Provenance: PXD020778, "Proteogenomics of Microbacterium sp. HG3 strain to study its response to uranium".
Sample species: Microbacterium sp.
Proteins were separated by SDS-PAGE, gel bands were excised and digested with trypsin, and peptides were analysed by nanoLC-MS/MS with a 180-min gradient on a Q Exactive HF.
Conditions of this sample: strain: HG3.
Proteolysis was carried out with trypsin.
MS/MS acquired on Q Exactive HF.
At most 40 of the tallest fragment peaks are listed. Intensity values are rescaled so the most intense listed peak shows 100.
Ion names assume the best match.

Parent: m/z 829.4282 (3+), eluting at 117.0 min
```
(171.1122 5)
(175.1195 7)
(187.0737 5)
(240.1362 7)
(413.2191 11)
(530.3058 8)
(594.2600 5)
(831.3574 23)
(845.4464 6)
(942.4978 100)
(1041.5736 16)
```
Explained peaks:
- 175.1195: y1 +R
- 530.3058: y5
- 845.4464: y8 +TVD
- 942.4978: y9 +P
- 1041.5736: y10 +V
- 831.3574: b8
- 187.0737: GE internal
Top candidate: AGEDEVMVPFVSAIVPTVDVQAGR
Conf.: 90%
PTMs: none | Share of listed intensity explained: 86% | Cleavages seen: 6 of 23 | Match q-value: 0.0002 | Order not shown by the fragments: A1-V8, P9-I14, T17-D19, V20-G23